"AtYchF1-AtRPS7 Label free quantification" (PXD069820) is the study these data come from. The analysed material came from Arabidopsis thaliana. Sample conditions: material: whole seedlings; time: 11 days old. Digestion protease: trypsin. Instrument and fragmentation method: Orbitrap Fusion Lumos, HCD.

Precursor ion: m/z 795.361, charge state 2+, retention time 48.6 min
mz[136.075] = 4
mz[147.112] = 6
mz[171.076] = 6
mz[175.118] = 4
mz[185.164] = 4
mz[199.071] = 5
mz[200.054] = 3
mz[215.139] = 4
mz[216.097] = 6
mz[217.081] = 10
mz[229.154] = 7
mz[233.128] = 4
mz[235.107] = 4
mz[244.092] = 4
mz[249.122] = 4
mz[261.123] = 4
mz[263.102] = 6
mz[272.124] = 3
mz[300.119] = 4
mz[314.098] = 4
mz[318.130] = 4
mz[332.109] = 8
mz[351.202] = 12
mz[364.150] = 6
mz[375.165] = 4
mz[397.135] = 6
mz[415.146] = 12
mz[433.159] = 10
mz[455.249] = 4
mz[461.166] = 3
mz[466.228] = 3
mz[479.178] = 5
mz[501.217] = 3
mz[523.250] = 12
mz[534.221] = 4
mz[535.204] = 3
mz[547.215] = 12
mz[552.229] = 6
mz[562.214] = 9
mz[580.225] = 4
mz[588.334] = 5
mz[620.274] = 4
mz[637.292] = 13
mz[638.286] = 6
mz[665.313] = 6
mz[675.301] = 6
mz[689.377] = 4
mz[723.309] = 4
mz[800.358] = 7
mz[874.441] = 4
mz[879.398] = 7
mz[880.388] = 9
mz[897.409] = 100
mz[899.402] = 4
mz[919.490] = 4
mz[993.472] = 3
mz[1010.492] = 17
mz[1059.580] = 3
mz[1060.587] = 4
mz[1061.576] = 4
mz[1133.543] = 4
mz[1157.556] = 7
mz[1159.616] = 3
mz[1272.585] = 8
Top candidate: TN(+0.98)TDFLPYNGDGFK
Certainty: 95%
Mods: deamidation on N2
Calculated mass: 1588.7046 Da
Backbone bonds with an ion: 11 of 13
Species: Arabidopsis thaliana
Measured neutral mass: 1588.707 Da
Stretches of unproven order: T1-N2, G12-F13
Annotated peaks: 147.112: y1 | 351.202: y3 | 466.228: y4 | 523.250: y5 | 637.292: y6 | 800.358: y7 | 897.409: y8 | 1010.492: y9 | 1157.556: y10 | 1272.585: y11 | 217.081: b2 | 318.130: b3 | 433.159: b4 | 580.225: b5 | 879.398: y8-H2O | 880.388: y8-NH3 | 993.472: y9-NH3 | 199.071: b2-H2O | 200.054: b2-NH3 | 300.119: b3-H2O | 415.146: b4-H2O | 562.214: b5-H2O | 675.301: b6-H2O | 552.229: a5 | 233.128: PY-CO internal | 235.107: DF-CO internal | 261.123: PY internal | 263.102: DF internal | 314.098: N(+0.98)TD-H2O internal | 332.109: N(+0.98)TD internal | 364.150: TDF internal | 375.165: PYN internal | 479.178: N(+0.98)TDF internal | 547.215: PYNGD internal | 136.075: imm Y